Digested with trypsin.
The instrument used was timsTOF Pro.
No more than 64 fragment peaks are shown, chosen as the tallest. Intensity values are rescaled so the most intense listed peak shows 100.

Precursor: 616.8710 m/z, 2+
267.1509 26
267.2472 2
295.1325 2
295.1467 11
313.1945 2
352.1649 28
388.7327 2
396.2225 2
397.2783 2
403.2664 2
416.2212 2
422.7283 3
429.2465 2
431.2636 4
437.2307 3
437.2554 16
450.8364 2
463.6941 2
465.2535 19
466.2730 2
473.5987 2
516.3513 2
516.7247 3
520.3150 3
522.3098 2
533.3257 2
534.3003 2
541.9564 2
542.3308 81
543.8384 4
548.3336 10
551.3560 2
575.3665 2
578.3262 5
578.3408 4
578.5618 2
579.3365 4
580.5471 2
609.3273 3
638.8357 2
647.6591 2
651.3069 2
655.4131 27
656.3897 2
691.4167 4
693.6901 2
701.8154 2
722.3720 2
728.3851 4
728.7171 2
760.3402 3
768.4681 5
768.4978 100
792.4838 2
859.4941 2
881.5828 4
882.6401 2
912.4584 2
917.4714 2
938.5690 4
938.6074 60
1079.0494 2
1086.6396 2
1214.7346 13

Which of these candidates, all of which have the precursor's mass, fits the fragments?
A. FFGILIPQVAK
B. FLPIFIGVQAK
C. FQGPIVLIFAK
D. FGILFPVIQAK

A
Compare the matched b and y ions: 11 for A, 1 for B, 1 for C and 4 for D.

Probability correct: 0.99
Fragment ions: y7 768.4978, y5 542.3308, y9 938.6074, b3 352.1649, y6 655.4131, a2 267.1509, b4 465.2535, a4 437.2554, b2 295.1467, y8 881.5828, b6 691.4167, b5 578.3408, internal FGIL 431.2636, b10 1086.6396, internal PQVA 396.2225